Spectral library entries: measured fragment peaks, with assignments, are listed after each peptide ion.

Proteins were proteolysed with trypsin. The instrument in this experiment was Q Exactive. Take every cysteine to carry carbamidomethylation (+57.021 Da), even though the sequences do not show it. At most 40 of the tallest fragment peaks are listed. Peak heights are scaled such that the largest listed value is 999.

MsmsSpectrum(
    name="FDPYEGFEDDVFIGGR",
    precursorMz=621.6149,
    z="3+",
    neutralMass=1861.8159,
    productMz=[120.081, 549.315, 289.163, 402.247, 233.129, 261.124, 648.387, 390.166, 175.120, 158.093, 136.076, 233.165, 272.136, 878.435, 953.353, 203.103, 177.103, 763.404, 235.108, 205.098, 447.186, 385.220, 116.071, 115.087, 217.098, 103.055, 566.260, 594.255, 263.102, 215.114, 232.141, 532.289, 277.119, 261.160, 652.258, 231.060, 709.281, 360.104, 342.094, 112.088],
    height=[999, 665, 422, 386, 235, 168, 142, 133, 130, 126, 110, 99, 93, 82, 81, 75, 73, 68, 62, 53, 50, 47, 47, 47, 47, 47, 45, 39, 38, 35, 35, 34, 32, 31, 31, 31, 31, 29, 29, 29],
    assignment=["imm F", "y5", "y3", "y4", "int PY-CO", "int PY", "y6", "int PYE", "y1", "y1-NH3", "imm Y", "int FI-CO", "y3-NH3", "y8", "", "", "int GF-CO", "y7", "a2", "int GF", "int PYEG", "y4-NH3", "", "", "", "", "", "int PYEGF", "b2", "y2-NH3", "y2", "y5-NH3", "int FE", "int FI", "b5", "int DD", "b6", "int EDD", "int EDD-H2O", "imm R-NH3"]
)
Est. probability: 99%